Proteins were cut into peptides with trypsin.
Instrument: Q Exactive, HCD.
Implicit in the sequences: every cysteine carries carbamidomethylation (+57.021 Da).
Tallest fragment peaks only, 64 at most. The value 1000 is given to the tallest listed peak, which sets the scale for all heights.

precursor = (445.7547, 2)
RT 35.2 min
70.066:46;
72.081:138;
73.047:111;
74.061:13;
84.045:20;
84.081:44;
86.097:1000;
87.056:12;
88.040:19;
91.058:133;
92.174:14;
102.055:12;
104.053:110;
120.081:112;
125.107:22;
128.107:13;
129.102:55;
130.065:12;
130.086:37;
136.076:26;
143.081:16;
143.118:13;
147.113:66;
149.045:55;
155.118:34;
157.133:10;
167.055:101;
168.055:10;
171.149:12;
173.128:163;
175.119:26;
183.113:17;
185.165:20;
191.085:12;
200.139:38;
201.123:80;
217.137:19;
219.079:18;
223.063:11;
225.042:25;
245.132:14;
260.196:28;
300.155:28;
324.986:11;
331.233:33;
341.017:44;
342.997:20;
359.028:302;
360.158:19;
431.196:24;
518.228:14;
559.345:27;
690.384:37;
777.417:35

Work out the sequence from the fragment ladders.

Since the precursor at m/z 445.7547 has charge 2+, its neutral mass is 889.495 Da.

The y-ion series, read from the C-terminus, with a start of 19.018 (water plus a proton):
y1 147.113: +128.095 = K
y2 260.196: +113.083 = L/I
y3 331.233: +71.037 = A
y5 559.345: +228.112 = possibly D + L/I, or E + V, or M + P
y6 690.384: +131.039 = M
y7 777.417: +87.033 = S
The gap from the last y ion to the whole peptide (MH+) is 113.09, which corresponds to L/I

So far the sequence reads LSM(228.112 Da)ALK, with masses in place of the unread parts. Read L as L or I.

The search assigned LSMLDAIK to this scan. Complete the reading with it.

LD weighs 228.111, for the gap of 228.112.
The whole peptide comes to 889.494 Da, against 889.495 measured.

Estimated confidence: secure
Matched peaks: 86.097 = imm(L/I) | 173.128 = a2 | 104.053 = imm(M) | 201.123 = b2 | 147.113 = y1 | 129.102 = y1-H2O | 84.081 = imm(K-NH3) | 130.086 = y1-NH3 | 690.384 = y6 | 777.417 = y7 | 331.233 = y3 | 300.155 = int. LDA | 260.196 = y2 | 559.345 = y5 | 431.196 = int. MLDA | 360.158 = int. MLD | 88.040 = imm(D) | 217.137 = int. ML-CO | 219.079 = int. SM | 183.113 = b2-H2O | 245.132 = int. ML | 191.085 = int. SM-CO